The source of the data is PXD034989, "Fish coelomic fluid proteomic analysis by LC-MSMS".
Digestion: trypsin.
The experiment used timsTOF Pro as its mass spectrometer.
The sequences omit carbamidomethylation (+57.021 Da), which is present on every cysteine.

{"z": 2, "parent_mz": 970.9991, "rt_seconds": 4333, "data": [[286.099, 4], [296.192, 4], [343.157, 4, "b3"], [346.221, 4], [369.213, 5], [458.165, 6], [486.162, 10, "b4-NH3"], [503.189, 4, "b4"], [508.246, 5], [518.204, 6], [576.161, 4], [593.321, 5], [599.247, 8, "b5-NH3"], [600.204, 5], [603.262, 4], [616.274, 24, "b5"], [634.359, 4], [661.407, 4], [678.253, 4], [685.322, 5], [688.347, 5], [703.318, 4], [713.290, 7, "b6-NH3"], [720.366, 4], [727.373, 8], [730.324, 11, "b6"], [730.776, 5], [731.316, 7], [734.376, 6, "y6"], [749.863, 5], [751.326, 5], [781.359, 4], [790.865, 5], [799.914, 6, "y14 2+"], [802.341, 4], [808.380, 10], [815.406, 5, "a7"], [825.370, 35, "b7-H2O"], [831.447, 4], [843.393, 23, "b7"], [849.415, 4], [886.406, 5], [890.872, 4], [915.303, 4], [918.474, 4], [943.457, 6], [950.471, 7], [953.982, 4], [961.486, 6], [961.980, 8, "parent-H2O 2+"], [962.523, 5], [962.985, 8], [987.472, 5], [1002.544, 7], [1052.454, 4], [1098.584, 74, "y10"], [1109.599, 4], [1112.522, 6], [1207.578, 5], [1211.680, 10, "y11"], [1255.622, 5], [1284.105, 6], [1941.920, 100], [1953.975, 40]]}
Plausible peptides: {"QVDCLNLPPAVFTNPQK": "probable"}
PTMs: only the fixed ones
Intensity explained: 39%
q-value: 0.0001
Protein match: Uncharacterized protein (GSONMT00038941001, A0A060WT85)
Precursor neutral mass: 1939.984 Da
Order not shown by the fragments: Q1-D3, P8-V11, F12-K17